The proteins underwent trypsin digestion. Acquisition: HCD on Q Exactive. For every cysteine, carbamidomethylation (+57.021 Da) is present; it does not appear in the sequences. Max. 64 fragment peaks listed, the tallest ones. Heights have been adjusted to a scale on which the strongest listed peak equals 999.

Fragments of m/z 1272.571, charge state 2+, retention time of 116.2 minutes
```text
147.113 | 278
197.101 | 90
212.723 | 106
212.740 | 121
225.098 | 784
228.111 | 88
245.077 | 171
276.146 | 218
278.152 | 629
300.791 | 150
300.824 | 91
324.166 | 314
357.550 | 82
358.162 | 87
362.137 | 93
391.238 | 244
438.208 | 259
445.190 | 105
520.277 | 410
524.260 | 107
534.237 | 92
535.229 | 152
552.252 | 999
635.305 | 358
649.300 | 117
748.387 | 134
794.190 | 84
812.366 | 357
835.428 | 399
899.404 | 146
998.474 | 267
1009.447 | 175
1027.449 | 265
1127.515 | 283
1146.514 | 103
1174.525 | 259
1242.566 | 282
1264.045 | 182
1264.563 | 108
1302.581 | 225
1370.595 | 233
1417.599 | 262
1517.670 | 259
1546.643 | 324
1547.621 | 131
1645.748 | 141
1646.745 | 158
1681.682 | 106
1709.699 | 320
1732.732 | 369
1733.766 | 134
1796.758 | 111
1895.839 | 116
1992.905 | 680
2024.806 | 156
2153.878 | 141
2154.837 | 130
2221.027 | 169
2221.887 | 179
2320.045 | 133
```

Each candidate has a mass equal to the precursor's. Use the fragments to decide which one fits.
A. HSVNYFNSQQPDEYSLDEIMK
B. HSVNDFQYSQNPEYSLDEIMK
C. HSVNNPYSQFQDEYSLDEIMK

C, that is, HSVNNPYSQFQDEYSLDEIMK. b and y ions matched to peaks: 20 for A, 18 for B and 31 for C.

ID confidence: high
Peaks accounted for:
147.113	y_1
197.101	a_2
225.098	b_2
245.077	int(DE)
278.152	y_2
324.166	b_3
358.162	int(LDE)
391.238	y_3
438.208	b_4
445.190	int(SLDE)
520.277	y_4
524.260	a_5
534.237	b_5-H2O
535.229	b_5-NH3
552.252	b_5
635.305	y_5
649.300	b_6
748.387	y_6
812.366	b_7
835.428	y_7
899.404	b_8
998.474	y_8
1009.447	b_9-H2O
1027.449	b_9
1127.515	y_9
1174.525	b_10
1242.566	y_10
1264.045	p-NH3^2
1302.581	b_11
1370.595	y_11
1417.599	b_12
1517.670	y_12
1546.643	b_13
1645.748	y_13
1646.745	y_13 M+1
1709.699	b_14
1796.758	b_15
1895.839	y_15
1992.905	y_16
2153.878	b_18
2320.045	y_19